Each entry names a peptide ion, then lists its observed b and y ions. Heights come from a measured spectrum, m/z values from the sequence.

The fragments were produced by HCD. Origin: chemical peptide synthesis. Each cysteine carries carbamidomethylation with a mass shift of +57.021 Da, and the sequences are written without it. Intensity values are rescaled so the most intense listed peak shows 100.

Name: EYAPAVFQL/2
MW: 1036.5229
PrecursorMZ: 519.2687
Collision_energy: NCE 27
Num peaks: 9
132.1019 76 y1
260.1605 30 y2
293.1132 19 b2
407.2289 20 y3
532.2402 16 b5
631.3086 100 b6
674.3872 37 y6
745.4243 9 y7
778.3770 24 b7

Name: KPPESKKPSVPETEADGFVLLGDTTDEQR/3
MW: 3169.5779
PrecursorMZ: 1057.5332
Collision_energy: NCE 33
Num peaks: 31
175.1190 9 y1
226.1550 12 b2
303.1775 15 y2
432.2201 20 y3
452.2504 4 b4
539.2824 7 b5
539.8164 4 b10^2
547.2471 7 y4
648.2947 5 y5
667.3774 12 b6
749.3424 30 y6
767.9092 5 b14^2
795.4723 12 b7
803.4278 5 b15^2
860.9412 9 b16^2
864.3694 14 y7
889.4520 12 b17^2
921.3908 100 y8
962.9862 26 b18^2
1012.5204 21 b19^2
1034.4749 62 y9
1046.9871 6 y19^2
1069.0624 17 b20^2
1078.6255 22 b10
1125.6045 10 b21^2
1147.5590 68 y10
1246.6273 31 y11
1393.6958 4 y12
1450.7173 21 y13
1565.7441 7 y14
1636.7812 7 y15

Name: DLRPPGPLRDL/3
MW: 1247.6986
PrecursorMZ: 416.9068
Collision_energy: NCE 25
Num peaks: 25
132.1019 1 y1
193.1133 2 b3^2
229.1183 4 b2
241.6397 3 b4^2
247.1288 1 y2
290.1661 1 b5^2
307.1870 36 y5^2
318.6768 4 b6^2
367.2032 2 b7^2
384.2242 3 y7^2
385.2194 18 b3
403.2299 7 y3
432.7505 9 y8^2
482.2722 15 b4
501.7958 3 b9^2
510.8011 100 y9^2
516.3140 20 y4
559.3093 1 b10^2
567.3431 9 y10^2
613.3668 34 y5
636.3464 25 b6
670.3882 20 y6
733.3992 1 b7
767.4410 4 y7
864.4938 2 y8

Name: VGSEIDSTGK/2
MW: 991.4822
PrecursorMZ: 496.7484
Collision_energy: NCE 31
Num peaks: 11
147.1128 69 y1
157.0972 40 b2
204.1343 30 y2
244.1292 13 b3
392.2140 22 y4
418.7034 10 y8^2
507.2409 32 y5
620.3250 47 y6
749.3676 19 y7
836.3996 47 y8
893.4211 100 y9

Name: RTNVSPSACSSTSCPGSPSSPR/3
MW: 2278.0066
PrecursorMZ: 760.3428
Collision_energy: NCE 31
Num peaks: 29
272.1479 4 y5^2
272.1717 7 y2
359.2037 4 y3
392.7010 29 y8^2
407.2143 4 b8^2
471.2674 7 b4
472.7164 6 y9^2
487.2296 4 b9^2
530.7457 3 b10^2
543.2885 31 y5
558.2994 18 b5
630.3206 7 y6
668.3015 3 b13^2
687.3420 11 y7
742.3842 6 b7
748.3168 3 b14^2
784.3948 100 y8
813.4213 14 b8
944.4254 21 y9
973.4520 8 b9
1031.4575 20 y10
1060.4840 6 b10
1132.5051 6 y11
1147.5160 5 b11
1219.5372 4 y12
1248.5637 5 b12
1306.5692 4 y13
1335.5957 7 b13
1495.6263 8 b14

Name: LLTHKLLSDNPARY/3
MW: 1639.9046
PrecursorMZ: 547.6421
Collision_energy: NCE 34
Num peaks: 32
182.0812 6 y1
227.1754 31 b2
253.6397 45 y4^2
297.1921 1 b5^2
310.6612 2 y5^2
328.2231 3 b3
338.1823 5 y2
353.7342 4 b6^2
409.2194 19 y3
410.2762 2 b7^2
453.7922 2 b8^2
465.2820 3 b4
468.2327 1 y8^2
506.2722 100 y4
511.3057 5 b9^2
568.3271 1 b10^2
588.8222 10 y10^2
593.3770 16 b5
620.3151 33 y5
657.3517 13 y11^2
706.4610 9 b6
707.8755 16 y12^2
735.3420 11 y6
764.4175 5 y13^2
819.5451 3 b7
822.3741 24 y7
906.5771 1 b8
935.4581 16 y8
1021.6041 2 b9
1048.5422 20 y9
1135.6470 1 b10
1176.6372 13 y10